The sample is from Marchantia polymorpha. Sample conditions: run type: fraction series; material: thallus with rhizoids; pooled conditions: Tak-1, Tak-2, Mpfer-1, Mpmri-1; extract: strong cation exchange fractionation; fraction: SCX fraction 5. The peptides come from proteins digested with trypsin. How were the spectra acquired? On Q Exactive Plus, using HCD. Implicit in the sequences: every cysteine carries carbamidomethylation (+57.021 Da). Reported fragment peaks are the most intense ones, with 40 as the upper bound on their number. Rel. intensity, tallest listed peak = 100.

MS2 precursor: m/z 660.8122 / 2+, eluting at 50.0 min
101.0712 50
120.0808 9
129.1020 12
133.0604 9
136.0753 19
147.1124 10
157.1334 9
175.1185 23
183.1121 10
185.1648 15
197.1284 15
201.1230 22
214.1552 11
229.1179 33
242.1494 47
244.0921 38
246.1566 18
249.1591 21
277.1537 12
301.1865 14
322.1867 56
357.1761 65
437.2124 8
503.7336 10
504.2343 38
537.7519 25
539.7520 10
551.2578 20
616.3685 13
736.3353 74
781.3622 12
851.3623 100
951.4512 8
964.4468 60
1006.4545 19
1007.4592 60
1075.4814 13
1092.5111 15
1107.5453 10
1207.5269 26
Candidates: {"IDQLDGQNDFR": "99%"}
Formula: C55H85N17O21
Monoisotopic mass: 1319.6106 Da
Error: -0.6 ppm
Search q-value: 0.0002
Protein match: glucan 1,3-beta-glucosidase (MARPO_0180s0004, A0A2R6W1Y7)
Position in protein: 364-374
Protein's organism: Marchantia polymorpha
Precursor neutral mass: 1319.610 Da
What each peak is:
ion	m/z
imm. Q	101.07
imm. F	120.08
y1	175.12
a2	201.12
int(QL-CO)	214.16
b2	229.12
int(QL)	242.15
int(DQ)	244.09
y2	322.19
b3	357.18
y3	437.21
y9-H2O^2	537.75
y4	551.26
y6	736.34
y7	851.36
y8	964.45
y9-NH3	1075.48
y9	1092.51
y10	1207.53